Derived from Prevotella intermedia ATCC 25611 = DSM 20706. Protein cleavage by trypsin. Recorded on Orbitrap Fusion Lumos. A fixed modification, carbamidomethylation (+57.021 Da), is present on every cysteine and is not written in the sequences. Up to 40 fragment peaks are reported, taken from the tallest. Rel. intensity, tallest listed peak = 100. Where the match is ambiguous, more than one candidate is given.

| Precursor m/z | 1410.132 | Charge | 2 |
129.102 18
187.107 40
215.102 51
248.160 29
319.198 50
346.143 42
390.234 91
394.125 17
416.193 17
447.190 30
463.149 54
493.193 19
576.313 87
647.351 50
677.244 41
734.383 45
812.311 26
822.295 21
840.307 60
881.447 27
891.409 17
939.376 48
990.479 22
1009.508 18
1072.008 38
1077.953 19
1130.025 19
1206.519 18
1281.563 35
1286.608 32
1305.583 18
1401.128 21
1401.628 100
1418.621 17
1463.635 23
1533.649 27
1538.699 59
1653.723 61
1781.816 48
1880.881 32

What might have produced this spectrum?
DVMTDDYVVKDHDYNQFSAWAATK, very strong, 99%

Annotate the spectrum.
{"y2 +TK": 248.160, "y3 +A": 319.198, "y4 +A": 390.234, "y5 +W": 576.313, "y6 +A": 647.351, "y7 +S": 734.383, "y8 +F": 881.447, "y9 +Q": 1009.508, "y11 +YN": 1286.608, "y12 +D": 1401.628, "y13 +H": 1538.699, "y14 +D": 1653.723, "y15 +K": 1781.816, "y15(2+)": 891.409, "y16 +V": 1880.881, "y17(2+) +V": 990.479, "y18(2+) +Y": 1072.008, "b2 +DV": 215.102, "b3 +M": 346.143, "b4 +T": 447.190, "b6 +DD": 677.244, "b7 +Y": 840.307, "b8 +V": 939.376, "b11 +VKD": 1281.563, "b12 +H": 1418.621, "b13 +D": 1533.649, "y1-H2O": 129.102, "b7-H2O": 822.295, "b18-H2O(2+)": 1077.953, "b20-H2O(2+)": 1206.519, "a2": 187.107, "a7": 812.311, "precursor-H2O(2+)": 1401.128, "int(DDY)": 394.125, "int(SAWA)": 416.193, "int(MTDD)": 463.149, "int(DDYV)": 493.193}

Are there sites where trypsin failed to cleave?
Yes, 1; the enzyme did not cut after K10.

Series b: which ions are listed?
b2, b3, b4, b6, b7, b8, b11, b12 and b13.